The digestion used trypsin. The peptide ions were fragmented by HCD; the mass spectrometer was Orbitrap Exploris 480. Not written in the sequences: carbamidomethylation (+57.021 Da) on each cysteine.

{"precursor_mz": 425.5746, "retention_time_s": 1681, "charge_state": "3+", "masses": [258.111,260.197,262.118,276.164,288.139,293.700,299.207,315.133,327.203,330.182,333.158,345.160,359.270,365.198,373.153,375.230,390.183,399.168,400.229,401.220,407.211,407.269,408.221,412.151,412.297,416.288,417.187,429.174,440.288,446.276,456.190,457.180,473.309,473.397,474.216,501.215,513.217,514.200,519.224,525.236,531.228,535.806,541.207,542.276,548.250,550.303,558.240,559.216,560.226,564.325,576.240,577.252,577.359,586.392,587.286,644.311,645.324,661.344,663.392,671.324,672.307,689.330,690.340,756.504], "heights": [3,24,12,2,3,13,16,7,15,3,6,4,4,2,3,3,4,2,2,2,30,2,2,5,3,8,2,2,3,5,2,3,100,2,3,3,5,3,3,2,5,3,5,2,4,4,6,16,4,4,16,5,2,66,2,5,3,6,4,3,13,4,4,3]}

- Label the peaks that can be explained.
    260.197 y2 +LK
  359.270 y3 +V
  416.288 y4 +G
  473.309 y5 +G
  586.392 y6 +I
  293.700 y6++
  756.504 y8 +GI
  564.325 y12++
  262.118 b2 +FN
  333.158 b3 +A
  390.183 b4 +G
  519.224 b5 +E
  576.240 b6 +G
  689.330 b7 +I
  373.153 b4-NH3
  501.215 b5-H2O
  558.240 b6-H2O
  559.216 b6-NH3
  671.324 b7-H2O
  672.307 b7-NH3
  548.250 a6
  258.111 int AGE
  327.203 int IGGV

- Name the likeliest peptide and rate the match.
  FNAGEGIIGGVLK, probability 99%

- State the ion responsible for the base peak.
  The peak at m/z 473.309 comes from y5, that is, the last 5 residues (GGVLK), charge 1+.